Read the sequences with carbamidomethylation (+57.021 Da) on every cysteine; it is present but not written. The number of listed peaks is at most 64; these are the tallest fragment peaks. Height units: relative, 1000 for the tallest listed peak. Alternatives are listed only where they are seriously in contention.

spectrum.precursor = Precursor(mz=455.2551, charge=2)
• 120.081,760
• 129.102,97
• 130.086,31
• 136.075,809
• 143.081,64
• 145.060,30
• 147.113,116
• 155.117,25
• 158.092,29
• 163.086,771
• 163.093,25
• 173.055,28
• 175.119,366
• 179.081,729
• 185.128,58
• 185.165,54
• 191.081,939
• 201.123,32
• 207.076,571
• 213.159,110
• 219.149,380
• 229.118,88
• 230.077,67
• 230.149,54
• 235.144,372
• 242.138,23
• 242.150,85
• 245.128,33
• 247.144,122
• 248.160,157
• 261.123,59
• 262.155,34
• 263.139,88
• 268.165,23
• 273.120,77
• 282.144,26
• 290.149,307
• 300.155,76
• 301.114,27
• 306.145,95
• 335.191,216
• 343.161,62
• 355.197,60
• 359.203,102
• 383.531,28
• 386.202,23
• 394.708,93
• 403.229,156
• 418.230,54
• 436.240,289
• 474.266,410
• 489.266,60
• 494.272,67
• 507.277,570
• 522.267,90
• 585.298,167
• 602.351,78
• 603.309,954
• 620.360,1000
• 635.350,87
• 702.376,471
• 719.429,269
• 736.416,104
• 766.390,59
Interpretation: [Carbamyl]-FVIATSTK
Conf.: probable, 90%
Mods: carbamylation on the N-terminus
Elemental formula: C41H68N10O13
Calculated monoisotopic mass: 908.4967 Da
Matched intensity: 50%
Cleavages seen: 7 of 7
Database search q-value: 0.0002
Source protein: Large ribosomal subunit protein eL6 (RPL6, Q02878)
Neutral mass: 908.496 Da
Ions assigned: {"y1": 147.11, "y2": 248.16, "y3": 335.19, "y4": 436.24, "y5": 507.28, "y6": 620.36, "y7": 719.43, "b1": 191.08, "b2": 290.15, "b3": 403.23, "b4": 474.27, "y1-H2O": 129.10, "y1-NH3": 130.09, "y2-H2O": 230.15, "y4-H2O": 418.23, "y5-H2O": 489.27, "y6-H2O": 602.35, "a1": 163.09, "a2": 262.16, "internal IA": 185.13, "internal VI-CO": 185.17, "internal VI": 213.16, "imm F": 120.08}

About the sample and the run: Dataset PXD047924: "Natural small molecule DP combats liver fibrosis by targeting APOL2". Sample origin: Homo sapiens. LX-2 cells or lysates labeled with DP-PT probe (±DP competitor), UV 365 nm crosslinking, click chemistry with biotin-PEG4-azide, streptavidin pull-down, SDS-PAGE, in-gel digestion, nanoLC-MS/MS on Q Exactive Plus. Proteolysis was carried out with trypsin. Fragmentation mode: HCD.